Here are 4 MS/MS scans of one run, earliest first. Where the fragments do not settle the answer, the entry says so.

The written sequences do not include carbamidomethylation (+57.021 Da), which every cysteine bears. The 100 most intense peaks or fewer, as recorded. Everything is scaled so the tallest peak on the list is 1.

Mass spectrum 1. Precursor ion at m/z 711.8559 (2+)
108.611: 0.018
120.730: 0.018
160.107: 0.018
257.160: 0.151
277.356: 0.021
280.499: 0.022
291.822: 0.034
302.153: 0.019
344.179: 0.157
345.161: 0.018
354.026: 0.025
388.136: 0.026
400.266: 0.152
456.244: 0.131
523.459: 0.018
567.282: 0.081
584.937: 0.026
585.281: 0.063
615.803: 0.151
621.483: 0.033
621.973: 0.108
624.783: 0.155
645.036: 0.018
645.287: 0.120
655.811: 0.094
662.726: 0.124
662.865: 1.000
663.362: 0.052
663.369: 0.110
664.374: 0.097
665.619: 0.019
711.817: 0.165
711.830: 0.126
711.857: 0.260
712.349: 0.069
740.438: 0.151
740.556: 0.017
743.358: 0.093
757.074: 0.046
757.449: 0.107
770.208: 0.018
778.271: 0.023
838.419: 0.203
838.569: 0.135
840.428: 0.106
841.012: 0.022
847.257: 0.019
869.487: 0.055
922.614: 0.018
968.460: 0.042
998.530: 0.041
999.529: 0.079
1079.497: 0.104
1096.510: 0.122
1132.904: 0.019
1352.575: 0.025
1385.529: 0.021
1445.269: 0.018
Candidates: {"LAAAEETAVS[Phospho]PRK": 0.85}
Matched intensity: 47% | Bonds covered: 4 of 12 | Source protein: Protein PAXX (PAXX, Q9BUH6)
Assignments: {"400.266": "y3", "456.244": "b5", "567.282": "b6-H2O", "585.281": "b6", "662.865": "parent-H3PO4++", "663.362": "parent-H3PO4++ M+1", "663.369": "parent-H3PO4++ M+1", "711.857": "parent++", "740.438": "y7-H3PO4", "838.419": "y7", "869.487": "y8-H3PO4", "998.530": "y9-H3PO4", "1096.510": "y9"}

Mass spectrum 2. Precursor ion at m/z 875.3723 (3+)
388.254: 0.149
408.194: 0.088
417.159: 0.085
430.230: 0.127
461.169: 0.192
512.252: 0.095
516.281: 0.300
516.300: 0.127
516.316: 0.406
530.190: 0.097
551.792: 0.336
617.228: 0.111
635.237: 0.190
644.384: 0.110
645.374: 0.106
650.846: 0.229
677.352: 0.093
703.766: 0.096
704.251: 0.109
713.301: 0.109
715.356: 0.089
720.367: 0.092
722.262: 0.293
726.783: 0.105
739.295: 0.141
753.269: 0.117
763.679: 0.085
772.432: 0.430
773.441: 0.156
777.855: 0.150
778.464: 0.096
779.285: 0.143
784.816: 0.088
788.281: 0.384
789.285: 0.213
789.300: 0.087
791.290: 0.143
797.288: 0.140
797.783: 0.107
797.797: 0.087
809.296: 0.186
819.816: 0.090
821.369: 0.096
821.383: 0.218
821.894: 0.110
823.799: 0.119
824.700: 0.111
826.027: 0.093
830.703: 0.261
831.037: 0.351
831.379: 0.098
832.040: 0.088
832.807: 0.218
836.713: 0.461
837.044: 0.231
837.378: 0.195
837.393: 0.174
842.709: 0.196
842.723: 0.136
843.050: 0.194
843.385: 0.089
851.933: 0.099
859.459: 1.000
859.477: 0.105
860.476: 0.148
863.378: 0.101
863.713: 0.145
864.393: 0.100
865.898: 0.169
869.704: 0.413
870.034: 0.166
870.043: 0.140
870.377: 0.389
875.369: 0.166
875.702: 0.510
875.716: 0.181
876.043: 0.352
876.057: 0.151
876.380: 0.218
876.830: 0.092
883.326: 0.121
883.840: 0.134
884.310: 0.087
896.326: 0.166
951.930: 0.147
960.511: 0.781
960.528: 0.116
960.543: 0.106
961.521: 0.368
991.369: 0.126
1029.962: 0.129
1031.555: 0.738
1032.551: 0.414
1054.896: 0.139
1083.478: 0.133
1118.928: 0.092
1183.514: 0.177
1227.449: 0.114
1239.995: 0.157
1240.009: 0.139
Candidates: {"MAEESSSSSSSSS[Phospho]PTAATSQQQQLK": 0.55, "MAEESSSSSSSS[Phospho]SPTAATSQQQQLK": 0.25, "MAEESSSSSSS[Phospho]SSPTAATSQQQQLK": 0.10}
The doubt is over which residue is modified.
Source protein: Cullin-4B (CUL4B, Q13620)
Assignments under the best match: {"388.254": "y3", "417.159": "AEES internal", "430.230": "y7++", "461.169": "b4", "516.281": "y9++", "516.316": "y4", "530.190": "b5-H2O", "551.792": "y10++", "617.228": "b6-H2O", "635.237": "b6", "644.384": "y5", "650.846": "y12++", "704.251": "b7-H2O", "722.262": "b7", "772.432": "y6", "773.441": "y6 M+1", "777.855": "y14++", "791.290": "b8-H2O", "809.296": "b8", "821.383": "y15++", "842.709": "parent-H3PO4+++", "843.050": "parent-H3PO4+++ M+1", "843.385": "parent-H3PO4+++ M+2", "859.459": "y7", "869.704": "parent-NH3+++", "870.034": "parent-NH3+++ M+1", "870.043": "parent-NH3+++ M+1", "870.377": "parent-NH3+++ M+2", "875.369": "parent+++", "896.326": "b9", "951.930": "y18++", "960.511": "y8", "961.521": "y8 M+1", "1029.962": "y20-H2O++", "1031.555": "y9", "1032.551": "y9 M+1"}

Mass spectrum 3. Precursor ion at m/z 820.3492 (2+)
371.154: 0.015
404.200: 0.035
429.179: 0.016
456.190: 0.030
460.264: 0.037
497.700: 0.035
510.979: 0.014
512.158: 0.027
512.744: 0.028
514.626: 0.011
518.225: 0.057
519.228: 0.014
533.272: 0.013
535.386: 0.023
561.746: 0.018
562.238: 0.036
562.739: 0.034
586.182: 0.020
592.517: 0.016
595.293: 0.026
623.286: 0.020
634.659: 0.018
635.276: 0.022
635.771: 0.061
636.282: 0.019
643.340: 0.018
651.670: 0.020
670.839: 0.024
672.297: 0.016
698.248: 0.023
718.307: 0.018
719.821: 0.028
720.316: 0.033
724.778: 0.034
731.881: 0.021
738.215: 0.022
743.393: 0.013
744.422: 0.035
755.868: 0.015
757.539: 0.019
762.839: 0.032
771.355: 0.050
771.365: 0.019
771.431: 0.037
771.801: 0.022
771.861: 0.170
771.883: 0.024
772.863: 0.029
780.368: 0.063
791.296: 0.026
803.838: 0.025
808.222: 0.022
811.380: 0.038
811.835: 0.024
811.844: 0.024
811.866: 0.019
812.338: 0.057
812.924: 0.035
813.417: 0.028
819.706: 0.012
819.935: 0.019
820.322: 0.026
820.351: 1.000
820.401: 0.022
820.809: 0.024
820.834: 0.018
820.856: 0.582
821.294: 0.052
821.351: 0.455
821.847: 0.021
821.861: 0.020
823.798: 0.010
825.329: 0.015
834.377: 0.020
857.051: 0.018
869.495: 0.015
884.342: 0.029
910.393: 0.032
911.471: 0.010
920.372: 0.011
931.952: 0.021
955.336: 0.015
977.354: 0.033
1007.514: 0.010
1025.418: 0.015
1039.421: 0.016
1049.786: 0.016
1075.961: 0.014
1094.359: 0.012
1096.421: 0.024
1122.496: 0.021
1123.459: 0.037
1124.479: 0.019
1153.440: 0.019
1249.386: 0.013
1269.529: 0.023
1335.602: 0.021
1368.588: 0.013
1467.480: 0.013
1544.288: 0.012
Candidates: {"DSPAFPDS[Phospho]PWRER": 0.99}
Matched intensity: 31% | Bonds covered: 7 of 12 | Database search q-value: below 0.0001 | Source protein: Inner centromere protein (INCENP, Q9NQS7)
Assignments: {"371.154": "b4", "460.264": "y3", "512.744": "y8-H3PO4++", "518.225": "b5", "519.228": "b5 M+1", "561.746": "y8++", "635.276": "y9++", "724.778": "b12-NH3++", "743.393": "y5", "762.839": "y12++", "771.365": "parent-H3PO4++", "811.835": "parent-NH3++", "820.351": "parent++", "910.393": "y6", "1025.418": "y7", "1122.496": "y8", "1269.529": "y9"}

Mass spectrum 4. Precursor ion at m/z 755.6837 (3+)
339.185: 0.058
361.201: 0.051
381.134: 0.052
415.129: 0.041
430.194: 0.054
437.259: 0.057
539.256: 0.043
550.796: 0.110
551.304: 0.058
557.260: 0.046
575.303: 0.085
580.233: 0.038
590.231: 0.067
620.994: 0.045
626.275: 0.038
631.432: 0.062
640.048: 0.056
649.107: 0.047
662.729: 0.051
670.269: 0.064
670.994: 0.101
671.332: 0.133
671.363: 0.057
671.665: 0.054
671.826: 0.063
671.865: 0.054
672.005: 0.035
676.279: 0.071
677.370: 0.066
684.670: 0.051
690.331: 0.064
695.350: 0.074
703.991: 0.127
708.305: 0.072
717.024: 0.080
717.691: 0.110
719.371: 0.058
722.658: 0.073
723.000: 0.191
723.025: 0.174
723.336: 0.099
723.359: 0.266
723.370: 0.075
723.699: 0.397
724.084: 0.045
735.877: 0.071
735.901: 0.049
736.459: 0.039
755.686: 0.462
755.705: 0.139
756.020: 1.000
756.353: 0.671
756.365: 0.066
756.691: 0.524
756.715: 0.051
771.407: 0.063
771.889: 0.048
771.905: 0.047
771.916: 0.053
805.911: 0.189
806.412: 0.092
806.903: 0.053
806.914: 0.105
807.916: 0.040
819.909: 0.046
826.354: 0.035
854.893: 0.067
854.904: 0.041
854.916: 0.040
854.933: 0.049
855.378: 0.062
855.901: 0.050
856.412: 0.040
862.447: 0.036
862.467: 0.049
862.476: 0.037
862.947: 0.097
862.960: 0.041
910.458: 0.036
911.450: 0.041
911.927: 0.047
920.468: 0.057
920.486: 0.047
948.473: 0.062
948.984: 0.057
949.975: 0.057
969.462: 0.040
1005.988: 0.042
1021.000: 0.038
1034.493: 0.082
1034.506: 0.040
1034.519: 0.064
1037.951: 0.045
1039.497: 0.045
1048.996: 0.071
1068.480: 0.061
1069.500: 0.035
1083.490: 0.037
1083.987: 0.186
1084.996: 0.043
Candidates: {"VGDGDLS[Phospho]AEEIPENEVSLRR": 0.90}
Matched intensity: 51% | Bonds covered: 7 of 19 | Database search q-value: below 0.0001 | Source protein: Ribosomal RNA processing protein 1 homolog B (RRP1B, Q14684)
Assignments: {"437.259": "y7++", "539.256": "b6-H2O", "557.260": "b6", "626.275": "b7-H3PO4", "671.363": "y11++", "671.865": "y11++ M+1", "723.025": "parent-H3PO4+++", "723.359": "parent-H3PO4+++ M+1", "723.699": "parent-H3PO4+++ M+2", "735.877": "y12++", "755.686": "parent+++", "756.020": "parent+++ M+1", "756.353": "parent+++ M+2", "756.691": "parent+++ M+3", "771.407": "y13++", "771.905": "y13++ M+1", "805.911": "y14-H3PO4++", "806.412": "y14-H3PO4++ M+1", "806.914": "y14-H3PO4++ M+2", "826.354": "b9-H3PO4", "854.904": "y14++", "862.447": "y15-H3PO4++", "911.450": "y15++", "948.473": "y17-H3PO4++", "1005.988": "y18-H3PO4++", "1034.506": "y19-H3PO4++", "1068.480": "b11-H3PO4", "1083.490": "y19++"}

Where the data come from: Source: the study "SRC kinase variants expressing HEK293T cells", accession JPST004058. Sample origin: Homo sapiens. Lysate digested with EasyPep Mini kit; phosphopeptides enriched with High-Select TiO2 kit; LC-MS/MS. The sample: strain: HEK293T; material: cell lysate; extract: TiO2 phosphopeptide enrichment. The digestion used trypsin.